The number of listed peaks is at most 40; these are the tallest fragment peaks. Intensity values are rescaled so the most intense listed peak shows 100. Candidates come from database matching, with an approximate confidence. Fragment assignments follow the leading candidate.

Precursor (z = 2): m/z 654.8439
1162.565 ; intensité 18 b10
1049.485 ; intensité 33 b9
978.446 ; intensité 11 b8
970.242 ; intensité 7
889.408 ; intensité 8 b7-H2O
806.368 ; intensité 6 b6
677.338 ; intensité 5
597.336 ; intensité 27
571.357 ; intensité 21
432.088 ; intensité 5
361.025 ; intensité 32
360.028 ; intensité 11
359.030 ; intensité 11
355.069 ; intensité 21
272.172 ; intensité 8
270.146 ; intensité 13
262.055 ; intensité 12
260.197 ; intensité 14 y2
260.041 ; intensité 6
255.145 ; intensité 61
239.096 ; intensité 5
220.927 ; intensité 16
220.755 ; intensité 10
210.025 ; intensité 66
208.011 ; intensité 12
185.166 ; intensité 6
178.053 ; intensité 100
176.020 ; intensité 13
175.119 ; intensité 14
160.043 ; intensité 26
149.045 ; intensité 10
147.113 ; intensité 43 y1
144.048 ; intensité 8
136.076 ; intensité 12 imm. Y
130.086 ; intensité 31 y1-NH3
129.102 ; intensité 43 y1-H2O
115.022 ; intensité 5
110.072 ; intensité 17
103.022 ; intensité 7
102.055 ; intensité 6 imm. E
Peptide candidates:
1. RLDEYETAALK: 99%
Modified residues: none | Elemental formula: C57H93N15O20 | Monoisotopic mass: 1307.6721 Da | Precursor error: +0.9 ppm | Share of listed intensity explained: 29% | Backbone bonds with an ion: 4 of 10 | Residues whose order the peaks leave open: R1-E6, T7-A8

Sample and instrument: Digestion enzyme: trypsin. Instrument = Orbitrap Fusion. Charge deconvolution was applied to those fragments whose charge was readable.